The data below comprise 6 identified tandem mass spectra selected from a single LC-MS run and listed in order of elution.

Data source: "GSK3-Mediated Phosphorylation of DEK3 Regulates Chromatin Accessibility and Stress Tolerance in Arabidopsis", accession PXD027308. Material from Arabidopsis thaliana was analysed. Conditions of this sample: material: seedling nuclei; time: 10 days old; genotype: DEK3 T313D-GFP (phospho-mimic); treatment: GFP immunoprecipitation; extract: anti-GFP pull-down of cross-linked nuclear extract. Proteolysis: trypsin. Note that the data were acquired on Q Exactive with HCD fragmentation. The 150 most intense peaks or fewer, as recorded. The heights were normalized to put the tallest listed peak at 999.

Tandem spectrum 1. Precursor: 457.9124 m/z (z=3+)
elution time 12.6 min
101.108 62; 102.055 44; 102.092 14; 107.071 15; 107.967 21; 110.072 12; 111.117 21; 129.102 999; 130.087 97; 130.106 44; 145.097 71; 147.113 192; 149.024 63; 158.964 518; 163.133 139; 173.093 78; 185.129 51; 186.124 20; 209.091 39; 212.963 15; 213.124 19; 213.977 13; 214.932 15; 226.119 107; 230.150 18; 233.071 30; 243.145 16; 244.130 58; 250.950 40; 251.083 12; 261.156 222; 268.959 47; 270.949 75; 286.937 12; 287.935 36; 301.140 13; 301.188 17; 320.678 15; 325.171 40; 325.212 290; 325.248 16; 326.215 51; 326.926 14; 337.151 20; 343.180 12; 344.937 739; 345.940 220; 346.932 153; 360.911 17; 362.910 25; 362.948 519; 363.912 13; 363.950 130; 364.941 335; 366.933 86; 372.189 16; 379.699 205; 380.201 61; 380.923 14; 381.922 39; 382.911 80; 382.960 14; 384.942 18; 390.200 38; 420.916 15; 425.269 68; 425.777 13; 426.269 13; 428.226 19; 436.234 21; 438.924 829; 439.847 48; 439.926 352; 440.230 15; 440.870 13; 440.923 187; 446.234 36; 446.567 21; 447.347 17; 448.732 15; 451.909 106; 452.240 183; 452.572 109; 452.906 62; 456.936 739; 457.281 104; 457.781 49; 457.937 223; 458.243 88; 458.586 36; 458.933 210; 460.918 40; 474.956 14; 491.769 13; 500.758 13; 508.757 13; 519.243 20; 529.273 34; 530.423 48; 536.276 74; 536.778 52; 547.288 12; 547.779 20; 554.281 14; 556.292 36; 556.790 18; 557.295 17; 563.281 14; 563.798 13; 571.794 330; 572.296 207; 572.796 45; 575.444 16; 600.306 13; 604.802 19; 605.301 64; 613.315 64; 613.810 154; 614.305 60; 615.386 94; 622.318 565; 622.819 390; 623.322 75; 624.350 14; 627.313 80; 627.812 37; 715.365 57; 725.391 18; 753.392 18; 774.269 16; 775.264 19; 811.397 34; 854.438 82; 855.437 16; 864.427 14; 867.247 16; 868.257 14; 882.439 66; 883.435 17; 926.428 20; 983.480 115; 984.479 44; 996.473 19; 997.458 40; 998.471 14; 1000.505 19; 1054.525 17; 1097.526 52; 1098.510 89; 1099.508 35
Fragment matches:
* 147.113 = y1
* 261.156 = y2
* 390.200 = y3
* 519.243 = y4
* 715.365 = y6
* 436.234 = y7(2+)
* 1000.505 = y8
* 500.758 = y8(2+)
* 536.276 = y9(2+)
* 571.794 = y10(2+)
* 622.318 = y11(2+)
* 230.150 = b2
* 301.188 = b3
* 491.769 = b9(2+)
* 556.292 = b10(2+)
* 613.315 = b11(2+)
* 129.102 = y1-18
* 130.087 = y1-17
* 243.145 = y2-18
* 244.130 = y2-17
* 372.189 = y3-18
* 600.306 = y5-18
* 854.438 = y7-17
* 983.480 = y8-17
* 1054.525 = y9-17
* 563.281 = y10-17(2+)
* 613.810 = y11-17(2+)
* 213.124 = b2-17
* 320.678 = b6-17(2+)
* 547.288 = b10-18(2+)
* 547.779 = b10-17(2+)
* 604.802 = b11-17(2+)
* 101.108 = a1
* 451.909 = parent-18(3+)
* 452.240 = parent-17(3+)
* 428.226 = int(AAER)
* 102.055 = Imm-E
* 130.106 = y1-18 M+1
* 452.572 = parent-17(3+) M+1
* 452.906 = parent-17(3+) M+2
* 536.778 = y9(2+) M+1
* 556.790 = b10(2+) M+1
* 557.295 = b10(2+) M+2
* 572.296 = y10(2+) M+1
* 572.796 = y10(2+) M+2
* 622.819 = y11(2+) M+1
* 623.322 = y11(2+) M+2
* 855.437 = y7-17 M+1
* 984.479 = y8-17 M+1
ID: KTAAERPVEENK (confidence 99%)
Chemical formula: C57H98N18O21
Theoretical neutral mass: 1370.7154 Da

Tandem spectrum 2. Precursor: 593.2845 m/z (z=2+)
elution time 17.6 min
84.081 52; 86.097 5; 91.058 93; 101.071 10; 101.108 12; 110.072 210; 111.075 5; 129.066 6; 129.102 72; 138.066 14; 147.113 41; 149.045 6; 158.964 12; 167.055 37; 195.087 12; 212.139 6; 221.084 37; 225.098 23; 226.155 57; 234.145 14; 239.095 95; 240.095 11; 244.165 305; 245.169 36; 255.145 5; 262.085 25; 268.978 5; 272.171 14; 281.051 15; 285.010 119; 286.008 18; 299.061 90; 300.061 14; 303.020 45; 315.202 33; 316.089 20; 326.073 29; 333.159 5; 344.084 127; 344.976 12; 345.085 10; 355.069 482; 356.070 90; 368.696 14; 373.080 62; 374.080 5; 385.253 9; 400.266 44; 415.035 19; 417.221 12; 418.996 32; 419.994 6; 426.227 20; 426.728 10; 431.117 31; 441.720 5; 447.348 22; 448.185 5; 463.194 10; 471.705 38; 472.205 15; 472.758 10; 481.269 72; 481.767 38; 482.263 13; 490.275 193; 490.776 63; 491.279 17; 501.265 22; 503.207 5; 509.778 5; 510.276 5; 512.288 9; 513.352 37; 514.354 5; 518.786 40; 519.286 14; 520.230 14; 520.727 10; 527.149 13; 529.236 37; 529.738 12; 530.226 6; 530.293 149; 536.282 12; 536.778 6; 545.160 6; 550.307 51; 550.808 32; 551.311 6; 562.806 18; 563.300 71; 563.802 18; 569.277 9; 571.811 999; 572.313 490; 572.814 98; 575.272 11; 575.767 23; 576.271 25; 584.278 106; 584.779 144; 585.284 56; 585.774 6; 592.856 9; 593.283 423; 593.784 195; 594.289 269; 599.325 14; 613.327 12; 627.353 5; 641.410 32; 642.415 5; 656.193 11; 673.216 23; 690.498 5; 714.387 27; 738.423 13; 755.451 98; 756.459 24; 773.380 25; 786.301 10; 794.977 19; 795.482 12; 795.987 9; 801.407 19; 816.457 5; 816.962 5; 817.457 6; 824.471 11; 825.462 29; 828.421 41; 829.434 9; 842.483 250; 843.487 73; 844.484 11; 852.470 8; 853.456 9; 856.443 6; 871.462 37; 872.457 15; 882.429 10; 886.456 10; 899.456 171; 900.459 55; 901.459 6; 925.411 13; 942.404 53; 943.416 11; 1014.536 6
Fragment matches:
* 147.113 = y1
* 244.165 = y2
* 400.266 = y3
* 513.352 = y4
* 641.410 = y5
* 755.451 = y6
* 842.483 = y7
* 490.275 = y8(2+)
* 518.786 = y9(2+)
* 344.084 = b3
* 431.117 = b4
* 545.160 = b5
* 673.216 = b6
* 786.301 = b7
* 942.404 = b8
* 471.705 = b8(2+)
* 520.230 = b9(2+)
* 129.102 = y1-18
* 226.155 = y2-18
* 738.423 = y6-17
* 824.471 = y7-18
* 825.462 = y7-17
* 481.269 = y8-18(2+)
* 509.778 = y9-18(2+)
* 326.073 = b3-18
* 527.149 = b5-18
* 656.193 = b6-17
* 463.194 = b8-17(2+)
* 316.089 = a3
* 584.278 = parent-18(2+)
* 593.283 = parent(2+)
* 84.081 = Imm-K-17
* 86.097 = Imm-L/I
* 101.071 = Imm-Q
* 101.108 = Imm-K
* 110.072 = Imm-H
* 111.075 = Imm-H M+1
* 245.169 = y2 M+1
* 345.085 = b3 M+1
* 472.205 = b8(2+) M+1
* 481.767 = y8-18(2+) M+1
* 490.776 = y8(2+) M+1
* 491.279 = y8(2+) M+2
* 510.276 = y9-18(2+) M+1
* 514.354 = y4 M+1
* 519.286 = y9(2+) M+1
* 520.727 = b9(2+) M+1
* 584.779 = parent-18(2+) M+1
* 585.284 = parent-18(2+) M+2
* 593.784 = parent(2+) M+1
* 594.289 = parent(2+) M+2
* 642.415 = y5 M+1
* 756.459 = y6 M+1
* 843.487 = y7 M+1
* 844.484 = y7 M+2
* 943.416 = b8 M+1
ID: C[+45.9877]GHSNQLRPK (confidence 90%)

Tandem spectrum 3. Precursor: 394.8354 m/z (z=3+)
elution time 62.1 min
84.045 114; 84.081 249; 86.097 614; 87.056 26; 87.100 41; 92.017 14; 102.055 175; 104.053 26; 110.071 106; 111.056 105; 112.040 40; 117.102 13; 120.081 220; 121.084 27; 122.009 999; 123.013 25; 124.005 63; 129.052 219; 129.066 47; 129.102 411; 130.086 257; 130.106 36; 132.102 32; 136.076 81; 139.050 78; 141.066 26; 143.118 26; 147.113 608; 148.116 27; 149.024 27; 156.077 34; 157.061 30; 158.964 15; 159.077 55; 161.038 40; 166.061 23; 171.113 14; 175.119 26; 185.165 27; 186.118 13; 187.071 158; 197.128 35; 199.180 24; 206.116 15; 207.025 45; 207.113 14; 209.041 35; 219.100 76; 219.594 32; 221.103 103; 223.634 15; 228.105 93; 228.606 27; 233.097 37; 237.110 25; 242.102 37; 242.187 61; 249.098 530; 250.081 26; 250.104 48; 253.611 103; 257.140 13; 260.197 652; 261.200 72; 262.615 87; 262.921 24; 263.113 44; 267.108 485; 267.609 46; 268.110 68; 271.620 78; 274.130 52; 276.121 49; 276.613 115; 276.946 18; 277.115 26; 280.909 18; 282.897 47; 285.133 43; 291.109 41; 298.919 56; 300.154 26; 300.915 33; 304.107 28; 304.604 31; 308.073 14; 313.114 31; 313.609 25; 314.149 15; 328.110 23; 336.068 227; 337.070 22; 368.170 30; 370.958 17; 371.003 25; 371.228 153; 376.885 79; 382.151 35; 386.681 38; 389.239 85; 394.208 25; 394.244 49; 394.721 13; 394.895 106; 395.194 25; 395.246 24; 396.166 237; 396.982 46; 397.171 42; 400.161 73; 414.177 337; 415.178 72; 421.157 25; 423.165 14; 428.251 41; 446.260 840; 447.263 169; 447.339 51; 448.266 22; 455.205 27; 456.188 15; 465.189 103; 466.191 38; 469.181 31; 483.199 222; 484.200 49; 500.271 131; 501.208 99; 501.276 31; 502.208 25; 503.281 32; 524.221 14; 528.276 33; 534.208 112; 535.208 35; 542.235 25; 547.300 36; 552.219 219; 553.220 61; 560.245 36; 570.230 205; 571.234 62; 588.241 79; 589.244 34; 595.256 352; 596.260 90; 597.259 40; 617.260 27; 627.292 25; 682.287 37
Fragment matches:
* 147.113 = y1
* 260.197 = y2
* 389.239 = y3
* 446.260 = y4
* 223.634 = y4(2+)
* 595.256 = y5
* 682.287 = y6
* 267.108 = b2
* 414.177 = b3
* 501.208 = b4
* 588.241 = b5
* 129.102 = y1-18
* 130.086 = y1-17
* 242.187 = y2-18
* 371.228 = y3-18
* 186.118 = y3-18(2+)
* 428.251 = y4-18
* 249.098 = b2-18
* 483.199 = b4-18
* 242.102 = b4-18(2+)
* 570.230 = b5-18
* 102.055 = a1
* 560.245 = a5
* 159.077 = int(GE-28)
* 187.071 = int(GE)
* 207.025 = int(C[+45.9877]G)
* 257.140 = int(HF-28)
* 285.133 = int(HF)
* 300.154 = int(GEI)
* 336.068 = int(C[+45.9877]GE)
* 84.045 = Imm-E-18
* 84.081 = Imm-K-17
* 86.097 = Imm-L/I
* 110.071 = Imm-H
* 120.081 = Imm-F
* 87.100 = Imm-L/I M+1
* 121.084 = Imm-F M+1
* 130.106 = y1-18 M+1
* 148.116 = y1 M+1
* 250.104 = b2-18 M+1
* 261.200 = y2 M+1
* 268.110 = b2 M+1
* 337.070 = int(C[+45.9877]GE) M+1
* 415.178 = b3 M+1
* 447.263 = y4 M+1
* 448.266 = y4 M+2
* 484.200 = b4-18 M+1
* 502.208 = b4 M+1
* 571.234 = b5-18 M+1
* 589.244 = b5 M+1
* 596.260 = y5 M+1
* 597.259 = y5 M+2
ID: EHFSSC[+45.9877]GEIK (confidence 90%)

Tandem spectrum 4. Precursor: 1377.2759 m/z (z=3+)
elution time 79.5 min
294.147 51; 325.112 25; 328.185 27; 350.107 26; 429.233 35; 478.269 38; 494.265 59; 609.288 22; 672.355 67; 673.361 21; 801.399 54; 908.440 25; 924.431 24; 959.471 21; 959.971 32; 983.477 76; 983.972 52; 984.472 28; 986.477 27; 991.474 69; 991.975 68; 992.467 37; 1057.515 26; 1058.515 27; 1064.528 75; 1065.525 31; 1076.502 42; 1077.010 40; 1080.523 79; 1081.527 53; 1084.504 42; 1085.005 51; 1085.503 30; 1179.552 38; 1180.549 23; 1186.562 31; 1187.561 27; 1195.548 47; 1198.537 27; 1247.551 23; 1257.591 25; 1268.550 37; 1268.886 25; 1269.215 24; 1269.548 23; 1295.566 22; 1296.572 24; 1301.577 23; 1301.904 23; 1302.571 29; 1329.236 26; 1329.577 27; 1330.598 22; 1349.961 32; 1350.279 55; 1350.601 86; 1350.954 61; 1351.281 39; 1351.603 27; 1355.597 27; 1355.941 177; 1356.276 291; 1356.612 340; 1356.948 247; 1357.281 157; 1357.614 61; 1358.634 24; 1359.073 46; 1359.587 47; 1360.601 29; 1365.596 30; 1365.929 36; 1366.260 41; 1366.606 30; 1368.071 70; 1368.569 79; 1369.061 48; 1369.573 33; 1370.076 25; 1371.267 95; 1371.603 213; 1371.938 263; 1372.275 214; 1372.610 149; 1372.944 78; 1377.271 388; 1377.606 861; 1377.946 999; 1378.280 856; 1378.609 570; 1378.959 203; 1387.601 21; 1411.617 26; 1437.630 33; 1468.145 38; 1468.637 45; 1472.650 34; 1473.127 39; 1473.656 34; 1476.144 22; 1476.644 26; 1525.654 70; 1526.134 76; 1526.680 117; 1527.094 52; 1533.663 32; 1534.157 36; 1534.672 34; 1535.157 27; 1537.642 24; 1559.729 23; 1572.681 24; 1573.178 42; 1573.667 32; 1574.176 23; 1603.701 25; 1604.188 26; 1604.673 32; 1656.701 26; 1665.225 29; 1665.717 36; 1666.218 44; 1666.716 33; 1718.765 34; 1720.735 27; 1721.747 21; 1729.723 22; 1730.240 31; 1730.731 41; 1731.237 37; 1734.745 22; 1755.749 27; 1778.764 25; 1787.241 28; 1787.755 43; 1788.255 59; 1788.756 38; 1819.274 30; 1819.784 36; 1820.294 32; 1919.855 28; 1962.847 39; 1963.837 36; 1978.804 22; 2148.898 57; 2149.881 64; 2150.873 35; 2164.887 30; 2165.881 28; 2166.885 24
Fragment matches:
* 294.147 = y2
* 494.265 = y4
* 609.288 = y5
* 924.431 = y8
* 1080.523 = y10
* 1195.548 = y11
* 1411.617 = y13
* 991.474 = y18(2+)
* 1084.504 = y20(2+)
* 1472.650 = y27(2+)
* 1572.681 = y29(2+)
* 1665.225 = y31(2+)
* 1729.723 = y32(2+)
* 1787.241 = y33(2+)
* 328.185 = b3
* 429.233 = b4
* 672.355 = b6
* 801.399 = b7
* 986.477 = b9
* 1057.515 = b10
* 1186.562 = b11
* 1257.591 = b12
* 1603.701 = b15
* 1718.765 = b16
* 1962.847 = b18
* 2148.898 = b20
* 1468.145 = b27(2+)
* 1525.654 = b28(2+)
* 959.471 = y18-64(2+)
* 1656.701 = y31-17(2+)
* 1720.735 = y32-18(2+)
* 1778.764 = y33-17(2+)
* 1355.941 = parent-64(3+)
* 1371.267 = parent-18(3+)
* 1377.271 = parent(3+)
* 673.361 = b6 M+1
* 959.971 = y18-64(2+) M+1
* 991.975 = y18(2+) M+1
* 1058.515 = b10 M+1
* 1081.527 = y10 M+1
* 1085.005 = y20(2+) M+1
* 1085.503 = y20(2+) M+2
* 1187.561 = b11 M+1
* 1356.276 = parent-64(3+) M+1
* 1356.612 = parent-64(3+) M+2
* 1356.948 = parent-64(3+) M+3
* 1371.603 = parent-18(3+) M+1
* 1371.938 = parent-18(3+) M+2
* 1372.275 = parent-18(3+) M+3
* 1377.606 = parent(3+) M+1
* 1377.946 = parent(3+) M+2
* 1378.280 = parent(3+) M+3
* 1468.637 = b27(2+) M+1
* 1573.178 = y29(2+) M+1
* 1573.667 = y29(2+) M+2
* 1574.176 = y29(2+) M+3
* 1665.717 = y31(2+) M+1
* 1666.218 = y31(2+) M+2
* 1666.716 = y31(2+) M+3
* 1787.755 = y33(2+) M+1
* 1788.255 = y33(2+) M+2
* 1788.756 = y33(2+) M+3
* 1963.837 = b18 M+1
ID: VEVTKDEGQAEATNMDEDADGKKEQTDDGVSVEDTVM[Oxidation]K (confidence 99%)
Chemical formula: C165H269N45O74S2
Theoretical neutral mass: 4128.8111 Da

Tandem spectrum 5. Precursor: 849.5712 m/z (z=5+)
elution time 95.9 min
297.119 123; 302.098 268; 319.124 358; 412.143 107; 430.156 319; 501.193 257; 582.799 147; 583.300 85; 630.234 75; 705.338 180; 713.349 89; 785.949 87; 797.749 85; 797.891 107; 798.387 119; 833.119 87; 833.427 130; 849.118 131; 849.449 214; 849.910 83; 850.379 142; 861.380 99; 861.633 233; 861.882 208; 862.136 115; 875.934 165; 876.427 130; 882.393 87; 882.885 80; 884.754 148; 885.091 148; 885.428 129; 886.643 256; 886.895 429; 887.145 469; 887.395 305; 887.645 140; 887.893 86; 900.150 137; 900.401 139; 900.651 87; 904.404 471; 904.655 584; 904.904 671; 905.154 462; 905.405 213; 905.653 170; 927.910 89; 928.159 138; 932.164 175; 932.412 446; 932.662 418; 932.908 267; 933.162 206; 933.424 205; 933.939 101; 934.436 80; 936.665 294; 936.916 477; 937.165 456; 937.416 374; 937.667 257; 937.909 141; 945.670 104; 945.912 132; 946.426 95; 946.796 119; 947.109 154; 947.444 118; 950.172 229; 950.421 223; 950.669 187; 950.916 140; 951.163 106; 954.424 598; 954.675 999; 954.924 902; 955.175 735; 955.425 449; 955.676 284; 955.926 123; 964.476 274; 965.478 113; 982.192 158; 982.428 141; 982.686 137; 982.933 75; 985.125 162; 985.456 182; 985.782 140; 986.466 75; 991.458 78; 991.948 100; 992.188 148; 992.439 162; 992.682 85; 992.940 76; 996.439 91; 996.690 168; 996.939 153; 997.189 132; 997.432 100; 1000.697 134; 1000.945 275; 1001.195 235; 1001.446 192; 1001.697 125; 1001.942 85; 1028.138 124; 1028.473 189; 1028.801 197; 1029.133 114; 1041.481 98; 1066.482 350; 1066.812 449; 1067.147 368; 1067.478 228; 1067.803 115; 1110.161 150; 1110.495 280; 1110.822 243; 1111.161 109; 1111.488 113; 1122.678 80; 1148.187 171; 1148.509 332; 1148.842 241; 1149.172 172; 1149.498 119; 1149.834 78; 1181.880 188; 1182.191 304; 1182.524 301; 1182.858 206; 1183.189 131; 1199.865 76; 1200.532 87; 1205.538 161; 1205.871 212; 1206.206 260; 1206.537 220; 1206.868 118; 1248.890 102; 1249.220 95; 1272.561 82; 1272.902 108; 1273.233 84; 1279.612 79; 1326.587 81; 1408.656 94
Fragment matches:
* 705.338 = y6
* 833.427 = y7
* 964.476 = y8
* 582.799 = y10(2+)
* 1279.612 = y11
* 1408.656 = y12
* 797.891 = y14(2+)
* 875.934 = y16(2+)
* 1041.481 = y19(2+)
* 884.754 = y24(3+)
* 946.796 = y26(3+)
* 985.125 = y27(3+)
* 1028.138 = y28(3+)
* 1066.482 = y29(3+)
* 1110.161 = y30(3+)
* 1148.187 = y31(3+)
* 1205.538 = y33(3+)
* 302.098 = b3
* 430.156 = b4
* 501.193 = b5
* 630.234 = b6
* 982.428 = y18-17(2+)
* 412.143 = b4-18
* 583.300 = y10(2+) M+1
* 798.387 = y14(2+) M+1
* 885.091 = y24(3+) M+1
* 885.428 = y24(3+) M+2
* 965.478 = y8 M+1
* 982.933 = y18-17(2+) M+1
* 985.456 = y27(3+) M+1
* 985.782 = y27(3+) M+2
* 1028.473 = y28(3+) M+1
* 1028.801 = y28(3+) M+2
* 1029.133 = y28(3+) M+3
* 1066.812 = y29(3+) M+1
* 1067.147 = y29(3+) M+2
* 1067.478 = y29(3+) M+3
* 1110.495 = y30(3+) M+1
* 1110.822 = y30(3+) M+2
* 1111.161 = y30(3+) M+3
* 1205.871 = y33(3+) M+1
* 1206.206 = y33(3+) M+2
* 1206.537 = y33(3+) M+3
ID: DEGQAEATNMDEDADGKKEQTDDGVSVEDTVMKENVESK (confidence 99%)
Chemical formula: C168H271N47O77S2
Theoretical neutral mass: 4242.8176 Da

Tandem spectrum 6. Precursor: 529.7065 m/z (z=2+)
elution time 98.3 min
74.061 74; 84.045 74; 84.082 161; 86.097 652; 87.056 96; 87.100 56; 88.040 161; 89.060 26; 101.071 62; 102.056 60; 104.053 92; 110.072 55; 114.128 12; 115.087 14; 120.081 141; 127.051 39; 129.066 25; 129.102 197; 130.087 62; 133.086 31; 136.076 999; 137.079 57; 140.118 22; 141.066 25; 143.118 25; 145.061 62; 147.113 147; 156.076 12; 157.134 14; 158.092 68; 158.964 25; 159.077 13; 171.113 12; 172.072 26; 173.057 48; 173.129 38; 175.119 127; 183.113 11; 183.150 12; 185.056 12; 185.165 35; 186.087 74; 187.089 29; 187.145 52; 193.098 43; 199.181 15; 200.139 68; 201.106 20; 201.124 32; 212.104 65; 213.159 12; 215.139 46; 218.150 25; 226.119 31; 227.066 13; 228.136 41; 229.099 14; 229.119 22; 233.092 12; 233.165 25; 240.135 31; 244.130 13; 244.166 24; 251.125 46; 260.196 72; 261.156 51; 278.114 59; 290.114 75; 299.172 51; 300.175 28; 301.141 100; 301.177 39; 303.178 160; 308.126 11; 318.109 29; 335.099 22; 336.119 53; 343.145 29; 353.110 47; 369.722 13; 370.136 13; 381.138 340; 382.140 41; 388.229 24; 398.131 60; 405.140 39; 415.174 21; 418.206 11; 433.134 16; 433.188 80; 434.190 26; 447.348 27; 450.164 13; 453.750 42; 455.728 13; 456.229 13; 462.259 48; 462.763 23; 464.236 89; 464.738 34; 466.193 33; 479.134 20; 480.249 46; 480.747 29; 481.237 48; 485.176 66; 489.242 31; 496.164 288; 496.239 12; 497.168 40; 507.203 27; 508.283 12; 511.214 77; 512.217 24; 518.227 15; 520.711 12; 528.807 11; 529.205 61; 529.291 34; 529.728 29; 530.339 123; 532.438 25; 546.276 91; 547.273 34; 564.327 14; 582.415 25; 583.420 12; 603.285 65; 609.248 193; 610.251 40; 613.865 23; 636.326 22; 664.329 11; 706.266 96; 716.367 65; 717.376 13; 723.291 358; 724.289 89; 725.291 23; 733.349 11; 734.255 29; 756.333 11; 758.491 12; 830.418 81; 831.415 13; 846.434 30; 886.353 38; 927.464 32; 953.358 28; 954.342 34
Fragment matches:
* 175.119 = y1
* 381.138 = y3
* 496.164 = y4
* 609.248 = y5
* 723.291 = y6
* 886.353 = y7
* 173.057 = b2
* 336.119 = b3
* 450.164 = b4
* 158.092 = y1-17
* 479.134 = y4-17
* 706.266 = y6-17
* 318.109 = b3-18
* 433.134 = b4-17
* 88.040 = a1
* 145.061 = a2
* 308.126 = a3
* 200.139 = int(NL-28)
* 201.124 = int(LD-28)
* 228.136 = int(NL)
* 229.119 = int(LD)
* 278.114 = int(YN)
* 86.097 = Imm-L/I
* 87.056 = Imm-N
* 136.076 = Imm-Y
* 87.100 = Imm-L/I M+1
* 137.079 = Imm-Y M+1
* 382.140 = y3 M+1
* 497.168 = y4 M+1
* 610.251 = y5 M+1
* 724.289 = y6 M+1
* 725.291 = y6 M+2
ID: DGYNLDGC[+45.9877]R (confidence 90%)